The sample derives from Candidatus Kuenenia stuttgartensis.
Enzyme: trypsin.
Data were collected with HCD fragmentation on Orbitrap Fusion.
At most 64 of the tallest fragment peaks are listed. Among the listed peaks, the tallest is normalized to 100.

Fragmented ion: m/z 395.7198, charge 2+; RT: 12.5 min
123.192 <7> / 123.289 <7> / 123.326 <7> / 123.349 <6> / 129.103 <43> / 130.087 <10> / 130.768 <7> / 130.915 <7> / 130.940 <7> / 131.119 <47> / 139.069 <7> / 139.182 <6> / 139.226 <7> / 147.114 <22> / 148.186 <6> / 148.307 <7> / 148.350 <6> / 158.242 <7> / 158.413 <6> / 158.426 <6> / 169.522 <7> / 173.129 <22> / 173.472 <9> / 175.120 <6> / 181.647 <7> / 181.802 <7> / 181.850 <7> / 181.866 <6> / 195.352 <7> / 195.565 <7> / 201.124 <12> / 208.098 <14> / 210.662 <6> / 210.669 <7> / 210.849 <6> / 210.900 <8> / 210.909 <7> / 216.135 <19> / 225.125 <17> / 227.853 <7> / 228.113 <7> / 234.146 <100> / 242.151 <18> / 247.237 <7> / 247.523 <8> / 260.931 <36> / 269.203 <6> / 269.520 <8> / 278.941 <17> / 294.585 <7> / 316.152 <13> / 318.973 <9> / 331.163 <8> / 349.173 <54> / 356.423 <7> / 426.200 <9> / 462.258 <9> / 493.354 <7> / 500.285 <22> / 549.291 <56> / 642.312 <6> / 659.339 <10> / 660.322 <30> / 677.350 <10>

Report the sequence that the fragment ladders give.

The precursor has m/z 395.7198 and charge 2+, which gives a neutral mass of 789.425 Da.

y series, read from the C-terminus, starting from water plus a proton (19.018):
y1 147.114: +128.096 = K
y2 234.146: +87.032 = S
y3 349.173: +115.027 = D
y4 462.258: +113.085 = L/I
y5 549.291: +87.033 = S
y6 677.350: +128.059 = Q
The whole peptide (MH+) lies 113.08 above the last y ion, matching L/I

LQSIDSK, calculated mass 789.423 Da, is the peptide that was matched. Telling L from I takes more than these masses.

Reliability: 99%
Fragment annotation: y(1)-H2O at 129.10 | y(1)-NH3 at 130.09 | y(1) at 147.11 | SI-CO internal at 173.13 | SI internal at 201.12 | y(2)-H2O at 216.14 | b(2)-NH3 at 225.13 | y(2) at 234.15 | b(2) at 242.15 | SID internal at 316.15 | y(3)-H2O at 331.16 | y(3) at 349.17 | y(4) at 462.26 | y(5) at 549.29 | y(6)-H2O at 659.34 | y(6)-NH3 at 660.32 | y(6) at 677.35